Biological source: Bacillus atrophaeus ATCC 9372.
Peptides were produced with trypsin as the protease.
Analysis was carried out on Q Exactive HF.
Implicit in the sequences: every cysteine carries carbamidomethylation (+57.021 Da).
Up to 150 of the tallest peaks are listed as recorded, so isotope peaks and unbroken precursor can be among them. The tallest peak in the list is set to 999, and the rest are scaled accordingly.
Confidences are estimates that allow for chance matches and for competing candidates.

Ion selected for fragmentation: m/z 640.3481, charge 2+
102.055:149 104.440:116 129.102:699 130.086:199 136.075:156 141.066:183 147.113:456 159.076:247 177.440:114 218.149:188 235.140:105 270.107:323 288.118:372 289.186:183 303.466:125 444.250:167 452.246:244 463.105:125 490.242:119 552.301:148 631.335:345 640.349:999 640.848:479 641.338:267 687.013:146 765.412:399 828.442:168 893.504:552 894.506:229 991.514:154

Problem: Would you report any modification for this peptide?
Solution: Negative.

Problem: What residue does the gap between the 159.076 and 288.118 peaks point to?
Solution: The observed gap, 129.042, agrees with the residue mass of glutamate (E), 129.043.

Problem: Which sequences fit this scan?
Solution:
1. GTEVKEAIYAAK: near certain, 99%

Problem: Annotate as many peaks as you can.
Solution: 102.055 imm(E); 129.102 y1-H2O; 130.086 y1-NH3; 136.075 imm(Y); 141.066 b2-H2O; 147.113 y1; 159.076 b2; 218.149 y2; 270.107 b3-H2O; 288.118 b3; 289.186 y3; 452.246 y4; 552.301 y10-H2O^2; 631.335 precursor-H2O^2; 640.349 precursor^2; 640.848 precursor^2+i; 765.412 y7; 828.442 b8; 893.504 y8; 894.506 y8+i; 991.514 b9

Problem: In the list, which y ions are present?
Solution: y1, y2, y3, y4, y7 and y8.

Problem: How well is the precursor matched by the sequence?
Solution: The error is -0.2 ppm relative to the theoretical m/z of 640.3483.